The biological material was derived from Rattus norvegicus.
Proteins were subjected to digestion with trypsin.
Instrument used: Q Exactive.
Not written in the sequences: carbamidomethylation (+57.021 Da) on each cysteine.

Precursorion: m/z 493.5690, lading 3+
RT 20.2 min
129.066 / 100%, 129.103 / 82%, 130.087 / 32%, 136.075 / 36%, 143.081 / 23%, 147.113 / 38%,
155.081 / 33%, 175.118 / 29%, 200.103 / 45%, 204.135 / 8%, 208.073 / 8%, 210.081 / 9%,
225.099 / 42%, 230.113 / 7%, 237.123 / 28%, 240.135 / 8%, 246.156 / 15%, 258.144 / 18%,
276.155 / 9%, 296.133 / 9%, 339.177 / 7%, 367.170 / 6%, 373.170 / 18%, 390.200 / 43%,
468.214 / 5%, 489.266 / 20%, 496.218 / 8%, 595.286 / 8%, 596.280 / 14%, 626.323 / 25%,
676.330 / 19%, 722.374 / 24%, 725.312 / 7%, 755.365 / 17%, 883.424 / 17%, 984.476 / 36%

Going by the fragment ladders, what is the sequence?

The precursor ion at m/z 493.5690 carries charge 3+, so its neutral mass is 1477.685 Da.

y ions: C-terminus first, starting mass water plus a proton (19.018):
y1 147.113: +128.095 = K
y2 276.155: +129.042 = E
y3 390.200: +114.045 = N
y4 489.266: +99.066 = V
y5 626.323: +137.057 = H
y6 755.365: +129.042 = E
y7 883.424: +128.059 = Q
y8 984.476: +101.052 = T
Taking the last y ion from MH+ leaves 494.22 = a gap, left open

b series from the N-terminal end, starting value H+ (1.007):
b? 129.066: +128.059 = a gap that could be Q, or A + G
b? 200.103: +71.037 = A
b? 596.280: +396.177 = a gap, left open

The complement of y 984.476 lies 295.12 from b 200.103: a gap, left open

These steps get as far as [128.059]A[295.12]TQEHVNEK, leaving the gaps open.

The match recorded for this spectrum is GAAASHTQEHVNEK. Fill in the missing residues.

- GA: calculated 128.059, observed 128.059
- ASH: calculated 295.128, observed 295.12
The whole peptide comes to 1477.691 Da, against 1477.685 measured.

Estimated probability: 99%
Peak labels:
* 129.066 = b2
* 129.103 = y1-H2O
* 130.087 = y1-NH3
* 143.081 = int. AA
* 147.113 = y1
* 200.103 = b3
* 225.099 = int. SH
* 230.113 = int. TQ
* 258.144 = y2-H2O
* 276.155 = y2
* 296.133 = int. ASH
* 367.170 = int. HTQ
* 373.170 = y3-NH3
* 390.200 = y3
* 489.266 = y4
* 496.218 = int. HTQE
* 596.280 = b7
* 626.323 = y5
* 755.365 = y6
* 883.424 = y7
* 984.476 = y8